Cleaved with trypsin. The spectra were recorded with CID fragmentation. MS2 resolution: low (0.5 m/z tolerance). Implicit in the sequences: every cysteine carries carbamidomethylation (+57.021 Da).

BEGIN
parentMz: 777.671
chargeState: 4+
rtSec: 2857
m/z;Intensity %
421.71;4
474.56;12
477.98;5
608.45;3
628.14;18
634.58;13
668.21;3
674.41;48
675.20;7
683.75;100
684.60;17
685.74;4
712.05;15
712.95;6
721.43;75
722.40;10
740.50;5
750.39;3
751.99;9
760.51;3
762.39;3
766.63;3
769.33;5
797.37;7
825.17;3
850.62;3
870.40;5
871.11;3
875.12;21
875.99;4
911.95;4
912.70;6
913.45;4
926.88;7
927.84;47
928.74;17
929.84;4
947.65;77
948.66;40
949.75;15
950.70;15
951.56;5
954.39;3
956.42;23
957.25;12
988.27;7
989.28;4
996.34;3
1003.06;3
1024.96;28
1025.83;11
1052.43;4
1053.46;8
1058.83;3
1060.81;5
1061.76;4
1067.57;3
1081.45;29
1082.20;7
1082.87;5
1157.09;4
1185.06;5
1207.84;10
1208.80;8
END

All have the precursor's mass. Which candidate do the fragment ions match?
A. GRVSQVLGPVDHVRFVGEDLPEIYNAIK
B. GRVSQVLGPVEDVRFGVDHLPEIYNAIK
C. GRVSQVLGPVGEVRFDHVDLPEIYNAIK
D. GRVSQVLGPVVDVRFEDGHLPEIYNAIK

D, sequence GRVSQVLGPVVDVRFEDGHLPEIYNAIK. Matched b and y fragment ions: 15 for A, 16 for B, 15 for C and 23 for D.

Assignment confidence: firm
Peak assignments:
683.75 b19 3+
947.65 y8
721.43 y6
927.84 b17 2+
948.66 y8 isotope
1081.45 b20 2+
1024.96 b19 2+
956.42 b18 2+
628.14 y11 2+
634.58 y16 3+
474.56 y8 2+
1207.84 b12
722.40 y6 isotope
1208.80 b12 isotope
1060.81 y9
740.50 b7
850.62 y7
608.45 y5